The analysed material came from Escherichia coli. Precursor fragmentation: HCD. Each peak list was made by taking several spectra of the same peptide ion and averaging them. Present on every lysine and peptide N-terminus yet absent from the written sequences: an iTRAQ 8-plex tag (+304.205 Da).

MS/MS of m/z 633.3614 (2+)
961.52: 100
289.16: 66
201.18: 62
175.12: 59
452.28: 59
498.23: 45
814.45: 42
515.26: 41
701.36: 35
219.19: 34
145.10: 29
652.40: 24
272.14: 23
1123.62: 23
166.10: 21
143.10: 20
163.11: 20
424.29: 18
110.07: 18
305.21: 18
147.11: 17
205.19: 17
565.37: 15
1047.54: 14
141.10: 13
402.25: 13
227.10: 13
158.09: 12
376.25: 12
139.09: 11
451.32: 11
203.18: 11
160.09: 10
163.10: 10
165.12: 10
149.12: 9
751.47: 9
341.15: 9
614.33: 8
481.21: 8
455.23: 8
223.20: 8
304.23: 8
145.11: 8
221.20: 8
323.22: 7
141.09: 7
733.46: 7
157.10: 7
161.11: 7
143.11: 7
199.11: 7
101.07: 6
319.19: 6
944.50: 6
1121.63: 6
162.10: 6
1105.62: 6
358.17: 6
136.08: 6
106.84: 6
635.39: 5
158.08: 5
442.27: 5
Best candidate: FISVPENR (0.99)
Chemical formula: C50[13C]7H92N15[15N]O16 | Monoisotopic mass: 1264.7082 Da | Explained intensity: 44% | Protein: Anaerobic C4-dicarboxylate transporter DcuB (dcuB, P0ABN9) | Order not fixed by the main ion series: P5-E6
Ions assigned:
175.12  y1
289.16  y2
515.26  y4
614.33  y5
701.36  y6
814.45  y7
452.28  b1
565.37  b2
652.40  b3
751.47  b4
158.09  y1-NH3
272.14  y2-NH3
498.23  y4-NH3
733.46  b4-H2O
424.29  a1
199.11  internal PE-CO
227.10  internal PE
341.15  internal PEN
305.21  whole tag